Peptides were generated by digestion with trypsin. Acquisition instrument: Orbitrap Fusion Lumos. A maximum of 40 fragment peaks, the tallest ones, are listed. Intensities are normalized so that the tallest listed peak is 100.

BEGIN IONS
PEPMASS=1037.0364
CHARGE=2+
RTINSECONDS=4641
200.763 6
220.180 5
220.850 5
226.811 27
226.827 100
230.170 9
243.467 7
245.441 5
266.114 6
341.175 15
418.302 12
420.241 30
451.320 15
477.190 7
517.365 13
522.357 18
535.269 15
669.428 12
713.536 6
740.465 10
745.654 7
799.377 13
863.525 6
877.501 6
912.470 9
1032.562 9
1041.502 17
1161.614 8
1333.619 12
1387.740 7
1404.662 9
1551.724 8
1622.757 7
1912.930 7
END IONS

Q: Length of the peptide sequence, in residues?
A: The peptide is 12 residues long.

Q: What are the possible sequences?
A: (+304.21)-N(+0.98)DTYLEYEAFAK(+304.21), firm, 99%

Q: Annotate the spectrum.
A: 420.241 b1; 451.320 y1; 522.357 y2; 535.269 b2; 669.428 y3; 740.465 y4; 799.377 b4; 912.470 b5; 1032.562 y6; 1041.502 b6; 1161.614 y7; 1333.619 b8; 1404.662 b9; 1551.724 b10; 1622.757 b11